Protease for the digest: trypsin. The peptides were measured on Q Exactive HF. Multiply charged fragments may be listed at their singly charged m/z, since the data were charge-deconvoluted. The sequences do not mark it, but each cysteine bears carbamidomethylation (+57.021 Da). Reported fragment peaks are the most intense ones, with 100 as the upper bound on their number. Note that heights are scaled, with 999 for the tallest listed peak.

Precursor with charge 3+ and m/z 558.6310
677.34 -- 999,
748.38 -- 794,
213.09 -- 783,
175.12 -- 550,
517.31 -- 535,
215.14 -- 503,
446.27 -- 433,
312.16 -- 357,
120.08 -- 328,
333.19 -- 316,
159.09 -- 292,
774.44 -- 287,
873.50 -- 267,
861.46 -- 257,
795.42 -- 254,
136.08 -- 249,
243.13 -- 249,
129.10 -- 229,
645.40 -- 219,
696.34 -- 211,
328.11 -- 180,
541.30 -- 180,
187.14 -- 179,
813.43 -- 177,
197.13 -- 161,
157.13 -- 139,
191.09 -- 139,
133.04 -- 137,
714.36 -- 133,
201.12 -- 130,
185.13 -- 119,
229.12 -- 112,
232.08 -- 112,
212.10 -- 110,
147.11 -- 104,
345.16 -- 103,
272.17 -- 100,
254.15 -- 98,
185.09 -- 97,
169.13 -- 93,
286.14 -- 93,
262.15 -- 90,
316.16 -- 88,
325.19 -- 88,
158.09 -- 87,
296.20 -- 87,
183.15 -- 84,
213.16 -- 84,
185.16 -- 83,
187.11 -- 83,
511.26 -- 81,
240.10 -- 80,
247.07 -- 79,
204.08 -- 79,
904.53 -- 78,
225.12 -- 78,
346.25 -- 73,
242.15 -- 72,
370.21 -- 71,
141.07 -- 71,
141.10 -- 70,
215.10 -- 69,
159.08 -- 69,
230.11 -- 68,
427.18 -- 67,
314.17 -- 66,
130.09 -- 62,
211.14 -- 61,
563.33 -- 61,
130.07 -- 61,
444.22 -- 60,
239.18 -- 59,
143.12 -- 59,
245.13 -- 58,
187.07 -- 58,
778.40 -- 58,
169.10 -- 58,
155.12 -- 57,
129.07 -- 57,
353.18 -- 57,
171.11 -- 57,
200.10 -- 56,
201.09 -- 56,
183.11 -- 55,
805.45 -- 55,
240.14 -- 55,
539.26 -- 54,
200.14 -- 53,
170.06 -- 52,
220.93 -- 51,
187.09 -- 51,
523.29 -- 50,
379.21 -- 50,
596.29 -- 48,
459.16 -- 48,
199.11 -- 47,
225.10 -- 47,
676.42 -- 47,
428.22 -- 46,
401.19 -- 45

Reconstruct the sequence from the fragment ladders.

Precursor neutral mass is 1672.871 Da (m/z 558.6310, charge state 3+).

y series, C-terminal end first, starting from the mass of water plus a proton (19.018):
y1 175.12: +156.10 = R
y2 262.15: +87.03 = S
y3 333.19: +71.04 = A
y4 446.27: +113.08 = L/I
y5 517.31: +71.04 = A
y6 677.34: +160.03 = C(+57.02)
y7 748.38: +71.04 = A
y8 861.46: +113.08 = L/I
From: last y ion; to: whole peptide (MH+); difference: 812.42 = a gap, not read here

b-ion ladder, read starting at the N-terminus, from a single proton (1.007):
b? 370.21: +369.20 = a gap, not read here
b? 714.36: +344.15 = a gap, not read here
b? 813.43: +99.07 = V

From these steps alone: {369.20}{344.15}VLACALASR. L is written for L/I.

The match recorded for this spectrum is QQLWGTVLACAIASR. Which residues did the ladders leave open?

Gap 369.20 -> QQL (369.201)
Gap 344.15 -> WGT (344.148)
Calculated mass 1672.872 Da; observed 1672.871 Da.

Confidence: 99%
Peak labels: y1 at 175.12 | y2 at 262.15 | y3 at 333.19 | y4 at 446.27 | y5 at 517.31 | y6 at 677.34 | y7 at 748.38 | y8 at 861.46 | b3 at 370.21 | b6 at 714.36 | b7 at 813.43 | y1-NH3 at 158.09 | y2-NH3 at 245.13 | y3-NH3 at 316.16 | b2-NH3 at 240.10 | b3-NH3 at 353.18 | b4-NH3 at 539.26 | b5-NH3 at 596.29 | b6-H2O at 696.34 | b7-H2O at 795.42 | internal WGT at 345.16 | C(cam) immonium at 133.04 | W immonium at 159.09